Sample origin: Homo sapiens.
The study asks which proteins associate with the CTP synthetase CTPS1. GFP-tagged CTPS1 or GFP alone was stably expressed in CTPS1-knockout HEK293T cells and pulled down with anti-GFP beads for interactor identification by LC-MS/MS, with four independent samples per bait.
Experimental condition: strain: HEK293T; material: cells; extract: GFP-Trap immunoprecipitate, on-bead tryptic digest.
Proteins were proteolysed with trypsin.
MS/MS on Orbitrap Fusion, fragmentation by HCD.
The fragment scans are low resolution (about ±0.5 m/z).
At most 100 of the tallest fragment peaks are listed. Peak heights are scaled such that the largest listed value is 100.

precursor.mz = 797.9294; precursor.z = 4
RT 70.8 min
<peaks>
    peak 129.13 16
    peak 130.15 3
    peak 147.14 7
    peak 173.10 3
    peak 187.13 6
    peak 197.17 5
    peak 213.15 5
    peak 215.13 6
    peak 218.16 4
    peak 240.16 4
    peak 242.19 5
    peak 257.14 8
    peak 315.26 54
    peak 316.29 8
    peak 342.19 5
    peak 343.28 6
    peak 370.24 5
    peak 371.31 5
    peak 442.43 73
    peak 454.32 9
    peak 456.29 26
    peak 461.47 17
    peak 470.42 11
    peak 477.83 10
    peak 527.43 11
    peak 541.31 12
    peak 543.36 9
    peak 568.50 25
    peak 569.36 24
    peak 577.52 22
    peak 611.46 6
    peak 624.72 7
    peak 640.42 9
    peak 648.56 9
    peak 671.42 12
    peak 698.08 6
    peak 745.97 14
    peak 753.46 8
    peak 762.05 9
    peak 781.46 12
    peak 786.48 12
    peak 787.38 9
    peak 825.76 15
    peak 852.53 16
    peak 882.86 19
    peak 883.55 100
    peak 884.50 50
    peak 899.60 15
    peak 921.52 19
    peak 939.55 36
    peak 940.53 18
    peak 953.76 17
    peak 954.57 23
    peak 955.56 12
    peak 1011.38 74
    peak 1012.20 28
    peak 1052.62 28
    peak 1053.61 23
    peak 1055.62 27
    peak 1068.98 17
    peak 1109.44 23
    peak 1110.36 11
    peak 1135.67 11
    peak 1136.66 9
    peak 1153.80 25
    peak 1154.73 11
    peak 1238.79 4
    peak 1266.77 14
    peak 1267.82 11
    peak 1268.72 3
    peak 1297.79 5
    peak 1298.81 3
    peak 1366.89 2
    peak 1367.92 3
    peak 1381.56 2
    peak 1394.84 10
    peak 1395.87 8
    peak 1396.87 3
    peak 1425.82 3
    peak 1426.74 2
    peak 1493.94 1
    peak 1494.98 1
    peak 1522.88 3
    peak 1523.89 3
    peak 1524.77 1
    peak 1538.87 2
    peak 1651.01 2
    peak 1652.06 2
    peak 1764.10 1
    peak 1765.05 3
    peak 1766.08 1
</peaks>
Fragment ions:
129.13 y1-H2O
147.14 y1
218.16 y2
315.26 y3
442.43 y8 2+
470.42 b8 2+
477.83 y9 2+
577.52 b10 2+
671.42 y6
698.08 b12 2+
745.97 b19 3+
753.46 a6
762.05 b13 2+
781.46 b6
786.48 y7
852.53 b7
882.86 b15 2+
883.55 y8
884.50 y8 M+1
921.52 b8-H2O or b24 3+
939.55 b8
940.53 b8 M+1
954.57 y9
955.56 y9 M+1
1011.38 b17 2+
1052.62 b9
1053.61 b9 M+1
1055.62 y10
1068.98 y19 2+
1135.67 b10-H2O
1153.80 b20 2+ or b10
1238.79 a11
1266.77 b11
1267.82 b11 M+1
1297.79 y12
1298.81 y12 M+1
1394.84 b12
1395.87 b12 M+1
1425.82 y13
1426.74 y13 M+1
1522.88 b13
1523.89 b13 M+1
1538.87 y14
1651.01 b14
1652.06 b14 M+1
1764.10 b15
Proposed sequence: VFRTYNASITLQQQLKELTAPDENIPAK
Estimated confidence: firm
PTMs: none
Calculated mass: 3187.6877 Da
Precursor mass error: +0.2 ppm
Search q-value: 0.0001
Protein match: DNA topoisomerase 1 (TOP1, P11387)
Location: 588-615
Species: Homo sapiens
Observed mass: 3187.688 Da
Order taken from the database: V1-N6, E23-I25